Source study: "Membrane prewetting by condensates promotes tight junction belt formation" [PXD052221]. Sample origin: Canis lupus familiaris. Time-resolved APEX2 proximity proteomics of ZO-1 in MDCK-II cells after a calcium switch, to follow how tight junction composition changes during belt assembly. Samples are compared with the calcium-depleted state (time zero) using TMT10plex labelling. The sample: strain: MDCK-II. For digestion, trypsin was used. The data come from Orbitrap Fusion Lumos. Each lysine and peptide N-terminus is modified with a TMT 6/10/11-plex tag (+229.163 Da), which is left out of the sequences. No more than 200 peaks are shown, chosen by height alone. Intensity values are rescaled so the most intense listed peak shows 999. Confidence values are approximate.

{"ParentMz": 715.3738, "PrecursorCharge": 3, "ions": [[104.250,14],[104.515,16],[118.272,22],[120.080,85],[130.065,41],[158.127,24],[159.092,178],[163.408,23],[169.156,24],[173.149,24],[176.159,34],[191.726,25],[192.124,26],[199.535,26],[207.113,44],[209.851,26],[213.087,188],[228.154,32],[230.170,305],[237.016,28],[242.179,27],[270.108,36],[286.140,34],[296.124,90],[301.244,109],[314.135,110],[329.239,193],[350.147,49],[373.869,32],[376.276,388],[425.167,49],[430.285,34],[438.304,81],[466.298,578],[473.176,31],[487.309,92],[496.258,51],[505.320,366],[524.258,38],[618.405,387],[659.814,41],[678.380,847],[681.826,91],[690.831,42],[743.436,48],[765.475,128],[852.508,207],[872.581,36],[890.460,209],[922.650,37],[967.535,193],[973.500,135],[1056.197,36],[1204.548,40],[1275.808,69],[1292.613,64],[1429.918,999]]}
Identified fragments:
120.080  imm(F)
159.092  imm(W)
213.087  int. PD
230.170  cleaved tag
296.124  int. PDT-18
301.244  a_1
314.135  int. PDT
329.239  b_1
350.147  int. HPD
376.276  y_1
425.167  int. PDPD
438.304  a_2
466.298  b_2
487.309  y_2-18
496.258  b_7(2+)
505.320  y_2
618.405  y_3
678.380  b_4
765.475  y_4
852.508  y_5
890.460  b_6
967.535  y_6
973.500  b_7-18
1292.613  b_9
Assignment: VHPDPDTWDSFLEK
Confidence in the match: very high, 99%
Alternatives: none in contention
Precursor mass error: +0.2 ppm
Intensity explained: 71%
Bond coverage: 11 of 13
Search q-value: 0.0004
From protein: Sulfotransferase 1A1 (SULT1A1, Q29476)
Position in protein: 148-161
Measured neutral mass: 2143.100 Da